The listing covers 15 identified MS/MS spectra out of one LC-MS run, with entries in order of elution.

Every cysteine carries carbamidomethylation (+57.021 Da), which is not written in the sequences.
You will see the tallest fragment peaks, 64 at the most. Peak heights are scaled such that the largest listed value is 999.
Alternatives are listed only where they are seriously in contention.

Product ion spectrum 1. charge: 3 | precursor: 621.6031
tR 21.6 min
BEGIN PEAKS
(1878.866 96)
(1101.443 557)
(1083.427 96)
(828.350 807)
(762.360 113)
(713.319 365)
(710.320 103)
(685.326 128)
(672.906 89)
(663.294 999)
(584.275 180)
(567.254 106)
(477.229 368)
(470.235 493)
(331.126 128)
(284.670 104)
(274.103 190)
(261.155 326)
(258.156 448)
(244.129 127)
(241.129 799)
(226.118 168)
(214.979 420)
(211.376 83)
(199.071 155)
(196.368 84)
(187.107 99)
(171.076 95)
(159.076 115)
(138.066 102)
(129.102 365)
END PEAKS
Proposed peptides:
1. TRPDNEDTGDVGESENK 99%
Theoretical neutral mass: 1861.7926 Da | Bond coverage: 9 of 16 | Taxon: Saccharomyces cerevisiae | Measured neutral mass: 1861.787 Da
Identified fragments: 663.294 (y6+), 828.350 (b7+), 241.129 (b2-NH3+), 1101.443 (b10+), 470.235 (b4+), 258.156 (b2+), 477.229 (y4+), 129.102 (y1-H2O+), 713.319 (b6+), 261.155 (y2+), 274.103 (int DTG), 584.275 (b5+), 331.126 (int SEN), 685.326 (a6+), 244.129 (y2-NH3+), 159.076 (int TG), 762.360 (y7+), 567.254 (b5-NH3+), 1083.427 (b10-H2O+)

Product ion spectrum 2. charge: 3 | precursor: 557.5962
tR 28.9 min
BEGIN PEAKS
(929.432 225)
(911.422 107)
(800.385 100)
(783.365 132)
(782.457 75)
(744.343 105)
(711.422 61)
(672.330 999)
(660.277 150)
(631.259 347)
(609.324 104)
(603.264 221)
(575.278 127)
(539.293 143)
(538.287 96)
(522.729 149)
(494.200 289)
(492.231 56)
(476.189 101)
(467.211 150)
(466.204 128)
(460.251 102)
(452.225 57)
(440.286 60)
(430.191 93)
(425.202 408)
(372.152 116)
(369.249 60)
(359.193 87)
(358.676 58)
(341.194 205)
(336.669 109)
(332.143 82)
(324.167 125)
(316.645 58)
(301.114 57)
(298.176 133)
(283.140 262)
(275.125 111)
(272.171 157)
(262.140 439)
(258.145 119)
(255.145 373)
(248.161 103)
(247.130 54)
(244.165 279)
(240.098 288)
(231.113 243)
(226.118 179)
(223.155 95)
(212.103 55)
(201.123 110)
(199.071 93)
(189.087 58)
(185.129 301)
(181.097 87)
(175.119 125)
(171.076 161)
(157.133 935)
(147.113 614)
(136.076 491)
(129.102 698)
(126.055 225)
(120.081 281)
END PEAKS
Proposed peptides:
1. ESGTHHIDGQAIYDK 90%
Theoretical neutral mass: 1669.7696 Da | Bond coverage: 5 of 14 | Taxon: Saccharomyces cerevisiae | Measured neutral mass: 1669.767 Da
Identified fragments: 129.102 (y1-H2O+), 147.113 (y1+), 136.076 (imm(Y)), 262.140 (y2+), 425.202 (y3+), 631.259 (b6-H2O+), 494.200 (b5-H2O+), 522.729 (b10-H2O++), 372.152 (int DGQA), 744.343 (b7-H2O+), 609.324 (y5+), 538.287 (y4+), 430.191 (b8-H2O++), 199.071 (b2-H2O+), 189.087 (a2+), 301.114 (int DGQ)

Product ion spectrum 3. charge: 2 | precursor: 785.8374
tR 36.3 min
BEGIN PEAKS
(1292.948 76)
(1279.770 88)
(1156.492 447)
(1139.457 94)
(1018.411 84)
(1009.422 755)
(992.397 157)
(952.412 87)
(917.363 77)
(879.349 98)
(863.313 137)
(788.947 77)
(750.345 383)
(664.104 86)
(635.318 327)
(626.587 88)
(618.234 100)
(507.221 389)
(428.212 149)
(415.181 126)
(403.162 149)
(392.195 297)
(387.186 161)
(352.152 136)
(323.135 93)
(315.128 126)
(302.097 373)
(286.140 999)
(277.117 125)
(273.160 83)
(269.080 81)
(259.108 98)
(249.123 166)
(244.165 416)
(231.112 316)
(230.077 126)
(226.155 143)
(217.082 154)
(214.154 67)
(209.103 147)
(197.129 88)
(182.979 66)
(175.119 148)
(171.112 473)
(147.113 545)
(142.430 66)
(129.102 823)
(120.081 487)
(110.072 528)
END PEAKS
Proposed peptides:
1. LGDEFGSDDKDNMK 99%
Theoretical neutral mass: 1569.6617 Da | Bond coverage: 9 of 13 | Taxon: Saccharomyces cerevisiae | Measured neutral mass: 1569.660 Da
Identified fragments: 286.140 (b3+), 129.102 (y1-H2O+), 1009.422 (y9+), 147.113 (y1+), 120.081 (imm(F)), 171.112 (b2+), 1156.492 (y10+), 507.221 (y4+), 750.345 (y6+), 302.097 (int GDE), 635.318 (y5+), 392.195 (y3+), 249.123 (int EF-CO), 387.186 (a4+), 992.397 (y9-NH3+), 415.181 (b4+), 230.077 (int DN), 277.117 (int EF), 259.108 (int EF-H2O), 1139.457 (y10-NH3+)

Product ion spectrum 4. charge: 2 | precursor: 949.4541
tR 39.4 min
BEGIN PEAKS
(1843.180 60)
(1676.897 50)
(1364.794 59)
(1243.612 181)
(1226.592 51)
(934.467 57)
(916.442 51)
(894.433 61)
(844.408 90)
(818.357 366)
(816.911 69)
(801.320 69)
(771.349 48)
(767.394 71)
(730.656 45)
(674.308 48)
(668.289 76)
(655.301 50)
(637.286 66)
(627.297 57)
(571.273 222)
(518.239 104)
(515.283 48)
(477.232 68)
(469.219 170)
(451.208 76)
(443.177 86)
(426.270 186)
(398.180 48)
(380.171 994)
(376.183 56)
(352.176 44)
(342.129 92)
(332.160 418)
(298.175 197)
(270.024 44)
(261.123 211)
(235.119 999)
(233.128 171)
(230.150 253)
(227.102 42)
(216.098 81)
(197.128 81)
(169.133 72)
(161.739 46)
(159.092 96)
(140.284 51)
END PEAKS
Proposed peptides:
1. HPYAWPVTKPEDTKDN 90%
Theoretical neutral mass: 1896.9006 Da | Bond coverage: 7 of 15 | Taxon: Saccharomyces cerevisiae | Measured neutral mass: 1896.894 Da
Identified fragments: 235.119 (b2+), 380.171 (b3-H2O+), 332.160 (int PYA), 818.357 (y7+), 230.150 (int TK), 571.273 (int PEDTK), 261.123 (int PY), 298.175 (int PVT), 426.270 (int PVTK), 1243.612 (y11+), 233.128 (int PY-CO), 469.219 (b4+), 518.239 (int PYAW), 159.092 (imm(W)), 342.129 (int PED), 443.177 (int PEDT), 197.128 (int PV), 451.208 (b4-H2O+), 169.133 (int PV-CO), 816.911 (b14-H2O++), 801.320 (y7-NH3+), 477.232 (y4+), 637.286 (b5-H2O+), 934.467 (b8-H2O+), 376.183 (y3+), 1226.592 (y11-NH3+), 655.301 (b5+), 398.180 (b3+), 227.102 (int PE)

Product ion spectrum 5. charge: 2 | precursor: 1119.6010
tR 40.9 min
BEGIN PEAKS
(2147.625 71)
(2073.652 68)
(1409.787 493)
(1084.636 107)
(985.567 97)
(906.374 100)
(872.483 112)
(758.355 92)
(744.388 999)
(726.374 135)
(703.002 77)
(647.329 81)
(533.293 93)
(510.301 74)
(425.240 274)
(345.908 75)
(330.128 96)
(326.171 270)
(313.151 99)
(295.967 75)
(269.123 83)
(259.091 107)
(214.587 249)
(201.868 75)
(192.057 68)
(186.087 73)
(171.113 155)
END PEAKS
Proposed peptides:
1. AVEEANSKPVEVIKPNGLSEK 90%
Theoretical neutral mass: 2237.1903 Da | Bond coverage: 8 of 20 | Taxon: Saccharomyces cerevisiae | Measured neutral mass: 2237.187 Da
Identified fragments: 744.388 (y7+), 1409.787 (y13+), 425.240 (int PVEV), 326.171 (int PVE), 171.113 (b2+), 726.374 (y7-H2O+), 872.483 (y8+), 259.091 (int EE), 1084.636 (y10+), 985.567 (y9+), 330.128 (int EEA), 533.293 (y5+), 269.123 (int PNG), 647.329 (y6+), 186.087 (int AN)

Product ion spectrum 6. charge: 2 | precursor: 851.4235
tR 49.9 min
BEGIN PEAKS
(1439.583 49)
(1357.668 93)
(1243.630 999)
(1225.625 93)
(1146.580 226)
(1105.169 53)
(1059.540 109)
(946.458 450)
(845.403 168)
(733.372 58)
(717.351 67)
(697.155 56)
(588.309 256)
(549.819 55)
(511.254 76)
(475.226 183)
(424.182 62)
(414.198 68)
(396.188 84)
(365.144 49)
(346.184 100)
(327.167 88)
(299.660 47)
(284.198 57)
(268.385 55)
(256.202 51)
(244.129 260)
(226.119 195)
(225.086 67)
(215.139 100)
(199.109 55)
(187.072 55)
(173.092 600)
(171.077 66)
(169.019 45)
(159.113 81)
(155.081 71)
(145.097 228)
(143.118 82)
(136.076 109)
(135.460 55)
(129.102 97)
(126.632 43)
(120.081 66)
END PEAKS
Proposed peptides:
1. TAATNPSLTQEIENGR 99%
Theoretical neutral mass: 1700.8329 Da | Bond coverage: 12 of 15 | Taxon: Saccharomyces cerevisiae | Measured neutral mass: 1700.832 Da
Identified fragments: 1243.630 (y11+), 173.092 (b2+), 946.458 (y8+), 244.129 (b3+), 588.309 (y5+), 145.097 (a2+), 1146.580 (y10+), 226.119 (b3-H2O+), 475.226 (y4+), 845.403 (y7+), 1059.540 (y9+), 346.184 (y3+), 215.139 (int LT), 1225.625 (y11-H2O+), 1357.668 (y12+), 327.167 (b4-H2O+), 155.081 (b2-H2O+), 414.198 (int IENG), 717.351 (y6+)

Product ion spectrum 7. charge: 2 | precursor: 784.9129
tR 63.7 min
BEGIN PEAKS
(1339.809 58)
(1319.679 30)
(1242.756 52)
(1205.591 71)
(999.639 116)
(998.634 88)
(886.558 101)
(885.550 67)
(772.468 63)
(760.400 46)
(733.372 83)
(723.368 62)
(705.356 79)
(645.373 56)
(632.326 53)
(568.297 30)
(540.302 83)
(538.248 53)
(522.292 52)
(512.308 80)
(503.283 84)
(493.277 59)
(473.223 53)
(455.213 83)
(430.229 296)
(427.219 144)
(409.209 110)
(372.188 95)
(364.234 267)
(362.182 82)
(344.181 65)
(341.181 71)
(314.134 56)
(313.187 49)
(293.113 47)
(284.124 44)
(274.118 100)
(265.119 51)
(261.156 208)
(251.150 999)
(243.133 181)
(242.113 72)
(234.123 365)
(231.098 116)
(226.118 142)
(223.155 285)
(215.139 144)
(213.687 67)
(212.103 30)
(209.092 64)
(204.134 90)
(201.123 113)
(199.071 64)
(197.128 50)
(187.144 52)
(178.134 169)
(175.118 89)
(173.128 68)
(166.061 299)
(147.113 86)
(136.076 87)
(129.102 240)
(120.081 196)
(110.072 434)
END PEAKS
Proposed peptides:
1. LHLEETITELENK 99%
Theoretical neutral mass: 1567.8094 Da | Bond coverage: 9 of 12 | Taxon: Saccharomyces cerevisiae | Measured neutral mass: 1567.811 Da
Identified fragments: 251.150 (b2+), 110.072 (imm(H)), 223.155 (a2+), 364.234 (b3+), 129.102 (y1-H2O+), 261.156 (y2+), 372.188 (y3-H2O+), 147.113 (y1+), 503.283 (y4+), 733.372 (y6+), 705.356 (b6-H2O+), 1205.591 (y10+), 344.181 (int ETI), 723.368 (b6+), 493.277 (b4+), 632.326 (y5+), 473.223 (int LEET)

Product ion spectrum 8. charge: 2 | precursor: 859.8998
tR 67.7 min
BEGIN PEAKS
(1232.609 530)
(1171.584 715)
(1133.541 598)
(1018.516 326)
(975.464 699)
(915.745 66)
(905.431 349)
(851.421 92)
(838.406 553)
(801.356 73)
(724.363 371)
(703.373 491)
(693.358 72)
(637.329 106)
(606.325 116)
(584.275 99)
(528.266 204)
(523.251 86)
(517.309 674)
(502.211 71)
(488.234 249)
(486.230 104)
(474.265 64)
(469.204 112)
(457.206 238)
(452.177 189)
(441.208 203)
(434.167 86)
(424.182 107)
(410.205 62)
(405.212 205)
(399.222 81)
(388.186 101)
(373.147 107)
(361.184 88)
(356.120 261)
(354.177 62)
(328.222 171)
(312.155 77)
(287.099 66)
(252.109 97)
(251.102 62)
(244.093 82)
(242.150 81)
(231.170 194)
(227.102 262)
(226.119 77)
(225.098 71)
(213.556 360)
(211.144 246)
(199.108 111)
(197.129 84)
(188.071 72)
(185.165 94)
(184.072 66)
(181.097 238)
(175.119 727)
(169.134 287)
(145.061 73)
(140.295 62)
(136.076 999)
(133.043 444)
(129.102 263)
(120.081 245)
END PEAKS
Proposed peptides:
1. (pyro)-QLYCPVHNSYLADR 99%
Theoretical neutral mass: 1717.7882 Da | Bond coverage: 9 of 13 | Taxon: Saccharomyces cerevisiae | Measured neutral mass: 1717.785 Da
Identified fragments: 136.076 (imm(Y)), 175.119 (y1+), 1171.584 (y10+), 975.464 (y8+), 838.406 (y7+), 133.043 (imm(C(cam))), 724.363 (y6+), 488.234 (y8++), 637.329 (y5+), 388.186 (b3+), 361.184 (y3+), 197.129 (a2+), 474.265 (y4+)

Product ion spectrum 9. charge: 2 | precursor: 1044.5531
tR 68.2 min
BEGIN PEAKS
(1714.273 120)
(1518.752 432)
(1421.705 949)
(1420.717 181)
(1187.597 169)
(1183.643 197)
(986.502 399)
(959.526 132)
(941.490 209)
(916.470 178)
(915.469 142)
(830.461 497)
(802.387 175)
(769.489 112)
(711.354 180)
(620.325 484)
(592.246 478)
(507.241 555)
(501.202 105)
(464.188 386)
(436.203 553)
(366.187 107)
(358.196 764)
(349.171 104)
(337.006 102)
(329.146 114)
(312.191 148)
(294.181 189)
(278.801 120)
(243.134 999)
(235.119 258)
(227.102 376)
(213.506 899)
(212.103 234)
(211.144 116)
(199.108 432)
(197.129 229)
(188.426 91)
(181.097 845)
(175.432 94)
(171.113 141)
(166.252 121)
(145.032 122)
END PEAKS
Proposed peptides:
1. EILPTIPHNDQPILASSDK 90%
Theoretical neutral mass: 2087.0899 Da | Bond coverage: 8 of 18 | Taxon: Saccharomyces cerevisiae | Measured neutral mass: 2087.092 Da
Identified fragments: 243.134 (b2+), 1421.705 (y13+), 507.241 (y5+), 436.203 (y4+), 830.461 (y8+), 620.325 (y6+), 592.246 (int PHNDQ), 464.188 (int PHND), 941.490 (y9-NH3+), 294.181 (int LPT-H2O), 711.354 (y13++), 1187.597 (y11+), 312.191 (int LPT), 349.171 (y3+)

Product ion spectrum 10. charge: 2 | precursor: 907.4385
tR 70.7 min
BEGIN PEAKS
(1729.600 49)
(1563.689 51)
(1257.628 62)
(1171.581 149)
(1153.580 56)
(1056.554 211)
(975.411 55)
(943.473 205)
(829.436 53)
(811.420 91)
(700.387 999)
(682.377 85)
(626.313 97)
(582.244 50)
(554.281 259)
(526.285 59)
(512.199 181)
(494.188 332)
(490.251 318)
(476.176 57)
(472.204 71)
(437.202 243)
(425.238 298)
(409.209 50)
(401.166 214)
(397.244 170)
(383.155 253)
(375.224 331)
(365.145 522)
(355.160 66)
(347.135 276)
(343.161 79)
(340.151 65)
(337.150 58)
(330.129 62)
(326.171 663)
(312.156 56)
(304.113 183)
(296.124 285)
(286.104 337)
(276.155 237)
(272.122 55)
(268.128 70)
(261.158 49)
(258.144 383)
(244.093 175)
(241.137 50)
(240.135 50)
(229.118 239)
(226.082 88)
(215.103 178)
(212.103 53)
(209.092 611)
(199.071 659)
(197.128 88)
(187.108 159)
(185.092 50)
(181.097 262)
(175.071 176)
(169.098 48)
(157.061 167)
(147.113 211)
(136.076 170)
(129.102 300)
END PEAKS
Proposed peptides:
1. EPSSEIDLNEPLDVEK 99%
Theoretical neutral mass: 1812.8629 Da | Bond coverage: 10 of 15 | Taxon: Saccharomyces cerevisiae | Measured neutral mass: 1812.862 Da
Identified fragments: 700.387 (y6+), 326.171 (int PLD), 209.092 (b2-H2O+), 258.144 (y2-H2O+), 286.104 (int SSE-H2O), 375.224 (y3+), 490.251 (y4+), 129.102 (y1-H2O+), 425.238 (int PLDV), 296.124 (b3-H2O+), 554.281 (int PLDVE), 383.155 (b4-H2O+), 276.155 (y2+), 401.166 (b4+), 1056.554 (y9+), 147.113 (y1+), 943.473 (y8+), 304.113 (int SSE), 512.199 (b5-H2O+), 1171.581 (y10+), 811.420 (y7-H2O+), 682.377 (y6-H2O+), 343.161 (int DLN), 472.204 (int DLNE), 1153.580 (y10-H2O+), 272.122 (int PSS), 829.436 (y7+)

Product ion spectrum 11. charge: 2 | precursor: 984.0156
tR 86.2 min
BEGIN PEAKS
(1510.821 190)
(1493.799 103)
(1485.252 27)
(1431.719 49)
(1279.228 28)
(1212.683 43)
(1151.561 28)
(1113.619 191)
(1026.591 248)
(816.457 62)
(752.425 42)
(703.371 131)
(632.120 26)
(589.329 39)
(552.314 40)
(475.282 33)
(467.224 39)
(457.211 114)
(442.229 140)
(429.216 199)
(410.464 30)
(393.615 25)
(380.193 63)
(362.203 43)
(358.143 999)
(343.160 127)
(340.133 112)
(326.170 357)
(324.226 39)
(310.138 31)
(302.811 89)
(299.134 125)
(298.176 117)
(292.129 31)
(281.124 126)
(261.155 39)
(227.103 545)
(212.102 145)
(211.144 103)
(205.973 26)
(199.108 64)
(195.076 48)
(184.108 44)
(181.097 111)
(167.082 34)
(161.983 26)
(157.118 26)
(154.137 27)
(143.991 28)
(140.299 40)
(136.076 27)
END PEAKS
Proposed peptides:
1. MPEVPNSVSPLLNNLTNK 99%
Theoretical neutral mass: 1966.0194 Da | Bond coverage: 11 of 17 | Taxon: Saccharomyces cerevisiae | Measured neutral mass: 1966.017 Da
Identified fragments: 358.143 (b3+), 227.103 (int PE), 326.170 (int PEV), 1026.591 (y9+), 429.216 (a4+), 1113.619 (y10+), 1510.821 (y14+), 212.102 (int PN), 703.371 (y6+), 281.124 (int PNS-H2O), 299.134 (int PNS), 298.176 (int SPL), 457.211 (b4+), 340.133 (b3-H2O+), 1493.799 (y14-NH3+), 211.144 (int PL), 199.108 (int PE-CO), 816.457 (y7+), 184.108 (int PN-CO), 1212.683 (y11+), 362.203 (y3+), 552.314 (int PLLNN), 589.329 (y5+), 261.155 (y2+), 324.226 (int PLL), 475.282 (y4+), 1151.561 (b11+)

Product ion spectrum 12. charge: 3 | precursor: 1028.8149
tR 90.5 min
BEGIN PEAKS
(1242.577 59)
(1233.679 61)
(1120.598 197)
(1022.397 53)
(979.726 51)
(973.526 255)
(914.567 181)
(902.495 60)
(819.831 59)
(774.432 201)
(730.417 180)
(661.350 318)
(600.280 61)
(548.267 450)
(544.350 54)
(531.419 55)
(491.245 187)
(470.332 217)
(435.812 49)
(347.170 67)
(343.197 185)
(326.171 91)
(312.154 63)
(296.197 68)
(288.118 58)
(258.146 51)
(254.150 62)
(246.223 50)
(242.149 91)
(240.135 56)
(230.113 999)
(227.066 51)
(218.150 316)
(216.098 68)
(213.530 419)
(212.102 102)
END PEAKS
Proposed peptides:
1. TQLQGDNYGEEEKEDDIFAQLLGSGEAK 90%
Theoretical neutral mass: 3083.4207 Da | Bond coverage: 11 of 27 | Taxon: Saccharomyces cerevisiae | Measured neutral mass: 3083.423 Da
Identified fragments: 230.113 (b2+), 548.267 (y6+), 661.350 (y7+), 218.150 (y2+), 973.526 (y10+), 774.432 (y8+), 1120.598 (y11+), 491.245 (y5+), 343.197 (b3+), 212.102 (b2-H2O+), 242.149 (int QL), 326.171 (b3-NH3+), 347.170 (int FAQ), 1233.679 (y12+), 902.495 (y9+), 240.135 (int EK-H2O), 258.146 (int EK)

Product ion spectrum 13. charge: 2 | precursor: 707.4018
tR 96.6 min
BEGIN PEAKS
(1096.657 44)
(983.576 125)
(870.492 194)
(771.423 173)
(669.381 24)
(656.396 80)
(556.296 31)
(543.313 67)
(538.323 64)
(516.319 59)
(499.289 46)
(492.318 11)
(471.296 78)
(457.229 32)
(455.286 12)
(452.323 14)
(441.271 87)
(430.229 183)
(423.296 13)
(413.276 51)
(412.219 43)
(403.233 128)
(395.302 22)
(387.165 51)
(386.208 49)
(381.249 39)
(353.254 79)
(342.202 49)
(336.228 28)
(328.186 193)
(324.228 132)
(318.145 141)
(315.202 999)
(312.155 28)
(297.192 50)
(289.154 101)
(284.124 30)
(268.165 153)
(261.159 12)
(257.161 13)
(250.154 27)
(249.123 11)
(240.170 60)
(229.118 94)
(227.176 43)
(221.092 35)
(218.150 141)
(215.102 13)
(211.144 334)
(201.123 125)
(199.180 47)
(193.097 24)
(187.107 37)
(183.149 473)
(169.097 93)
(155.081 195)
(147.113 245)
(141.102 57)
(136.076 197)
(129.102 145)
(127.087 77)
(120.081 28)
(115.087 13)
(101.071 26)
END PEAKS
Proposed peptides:
1. YGPLLVDIIDPAK 99%
Theoretical neutral mass: 1412.7915 Da | Bond coverage: 11 of 12 | Taxon: Saccharomyces cerevisiae | Measured neutral mass: 1412.789 Da
Identified fragments: 315.202 (y3+), 183.149 (int PL-CO), 211.144 (int PL), 147.113 (y1+), 136.076 (imm(Y)), 155.081 (int GP), 870.492 (y8+), 328.186 (int LVD), 430.229 (y4+), 771.423 (y7+), 268.165 (int GPL), 129.102 (y1-H2O+), 218.150 (y2+), 318.145 (b3+), 324.228 (int PLL), 201.123 (y2-NH3+), 983.576 (y9+), 229.118 (int DI), 169.097 (int PA), 441.271 (int LLVD), 656.396 (y6+), 127.087 (int GP-CO), 543.313 (y5+), 538.323 (int PLLVD), 141.102 (int PA-CO), 297.192 (y3-H2O+), 342.202 (int DII), 199.180 (int LL-CO), 1096.657 (y10+), 227.176 (int LL), 412.219 (y4-H2O+), 381.249 (int GPLL), 187.107 (int VD-CO), 221.092 (b2+), 457.229 (int DIID), 284.124 (int DPA), 193.097 (a2+), 423.296 (int PLLV), 215.102 (int VD)

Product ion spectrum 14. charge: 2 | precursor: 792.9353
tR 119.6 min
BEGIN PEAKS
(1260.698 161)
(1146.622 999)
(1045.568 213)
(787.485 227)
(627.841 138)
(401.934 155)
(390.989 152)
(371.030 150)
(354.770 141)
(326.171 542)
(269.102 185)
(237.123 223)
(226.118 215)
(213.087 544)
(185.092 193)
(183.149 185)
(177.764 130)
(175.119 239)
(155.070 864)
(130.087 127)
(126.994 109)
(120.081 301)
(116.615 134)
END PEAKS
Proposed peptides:
1. DPLLTEEVVMGLLR 90%
Theoretical neutral mass: 1583.8593 Da | Bond coverage: 6 of 13 | Taxon: Saccharomyces cerevisiae | Measured neutral mass: 1583.856 Da
Identified fragments: 1146.622 (y10+), 213.087 (b2+), 326.171 (b3+), 175.119 (y1+), 787.485 (y7+), 1045.568 (y9+), 185.092 (a2+)

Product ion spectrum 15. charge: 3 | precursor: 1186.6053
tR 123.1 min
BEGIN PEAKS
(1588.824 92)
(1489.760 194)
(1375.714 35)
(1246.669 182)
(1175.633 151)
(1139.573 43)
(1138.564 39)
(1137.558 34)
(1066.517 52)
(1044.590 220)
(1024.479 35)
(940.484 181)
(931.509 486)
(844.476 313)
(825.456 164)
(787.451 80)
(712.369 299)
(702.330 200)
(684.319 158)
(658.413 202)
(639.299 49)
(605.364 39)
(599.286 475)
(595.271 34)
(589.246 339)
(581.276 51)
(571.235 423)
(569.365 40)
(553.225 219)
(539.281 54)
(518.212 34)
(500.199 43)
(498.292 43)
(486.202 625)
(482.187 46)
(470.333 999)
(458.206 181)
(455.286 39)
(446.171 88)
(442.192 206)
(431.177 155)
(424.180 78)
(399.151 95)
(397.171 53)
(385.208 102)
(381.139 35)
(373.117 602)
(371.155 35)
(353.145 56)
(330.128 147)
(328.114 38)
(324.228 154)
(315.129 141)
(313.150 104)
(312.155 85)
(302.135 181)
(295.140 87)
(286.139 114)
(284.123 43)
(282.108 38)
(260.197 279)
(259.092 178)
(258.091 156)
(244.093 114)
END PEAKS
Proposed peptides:
1. TAEESAIPCDLILLDGSAIVNEAMLSGESTPLLK 99%
Theoretical neutral mass: 3556.7892 Da | Bond coverage: 17 of 33 | Taxon: Saccharomyces cerevisiae | Measured neutral mass: 3556.794 Da
Identified fragments: 470.333 (y4+), 486.202 (int IPCD), 373.117 (int PCD), 931.509 (y9+), 599.286 (int PCDLI), 571.235 (b6-H2O+), 589.246 (b6+), 844.476 (y8+), 712.369 (int PCDLIL), 260.197 (y2+), 1044.590 (y10+), 658.413 (y6+), 702.330 (b7+), 1489.760 (y14+), 1246.669 (y12+), 302.135 (b3+), 259.092 (int EE), 684.319 (b7-H2O+), 258.091 (int PC), 431.177 (b4+), 324.228 (int PLL), 1175.633 (y11+), 330.128 (int AEE), 315.129 (int NEA), 286.139 (int LDG), 244.093 (int NE), 1588.824 (y15+), 446.171 (int NEAM), 787.451 (y7+), 284.123 (b3-H2O+), 500.199 (b5-H2O+), 455.286 (int DLIL), 1375.714 (y13+), 518.212 (b5+)

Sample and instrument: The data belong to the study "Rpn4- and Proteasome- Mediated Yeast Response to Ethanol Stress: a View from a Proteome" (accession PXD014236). Taxon: Saccharomyces cerevisiae. Baker's yeast strains (wild type, RPN4 deletion, and reduced-proteasome PRE1 promoter mutant) were exposed briefly to ethanol. The proteomes were compared to see how the ubiquitin-proteasome system and Rpn4 shape the ethanol stress response. Sample details: medium: YPD. The digestion used trypsin. These spectra were measured on Q Exactive HF.